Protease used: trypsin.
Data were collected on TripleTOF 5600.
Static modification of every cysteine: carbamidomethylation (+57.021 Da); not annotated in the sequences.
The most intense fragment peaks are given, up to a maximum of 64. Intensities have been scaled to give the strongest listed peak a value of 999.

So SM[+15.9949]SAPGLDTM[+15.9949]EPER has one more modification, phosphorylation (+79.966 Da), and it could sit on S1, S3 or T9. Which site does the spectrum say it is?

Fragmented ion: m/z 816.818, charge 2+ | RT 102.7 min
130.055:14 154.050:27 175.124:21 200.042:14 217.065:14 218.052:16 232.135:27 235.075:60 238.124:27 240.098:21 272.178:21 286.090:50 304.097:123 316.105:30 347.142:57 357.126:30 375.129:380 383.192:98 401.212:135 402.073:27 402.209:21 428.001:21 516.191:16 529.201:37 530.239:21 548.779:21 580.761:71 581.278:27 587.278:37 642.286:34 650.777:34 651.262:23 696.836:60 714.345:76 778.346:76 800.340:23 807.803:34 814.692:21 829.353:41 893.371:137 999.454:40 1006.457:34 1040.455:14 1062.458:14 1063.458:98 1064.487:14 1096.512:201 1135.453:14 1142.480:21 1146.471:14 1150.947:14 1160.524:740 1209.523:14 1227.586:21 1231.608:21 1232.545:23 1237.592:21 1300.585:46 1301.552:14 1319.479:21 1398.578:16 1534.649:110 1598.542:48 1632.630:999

It is S3, and not S1, that fits b2 at 235.075 and y12 at 1398.578. The ion evidence from y7 at 893.371, y9 at 1063.458 and y10 at 1160.524 matches a modified S3 and not a modification on T9. The site is S3, and the peptide is written SM[+15.9949]S[+79.9663]APGLDTM[+15.9949]EPER.

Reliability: near certain
Peak assignments: b2-H2O = 217.065 | b2 = 235.075 | b3-H3PO4 = 304.097 | b4-H3PO4 = 375.129 | internal PGLD = 383.192 | y3 = 401.212 | b3 = 402.073 | b6-H3PO4 = 529.201 | y10^2 = 580.761 | b7-H3PO4 = 642.286 | y6-CH4SO = 714.345 | y6 = 778.346 | prec-H2O^2 = 807.803 | y7 = 893.371 | y8 = 1006.457 | y9 = 1063.458 | y10 = 1160.524 | y12-H3PO4 = 1300.585 | y12 = 1398.578 | prec = 1632.630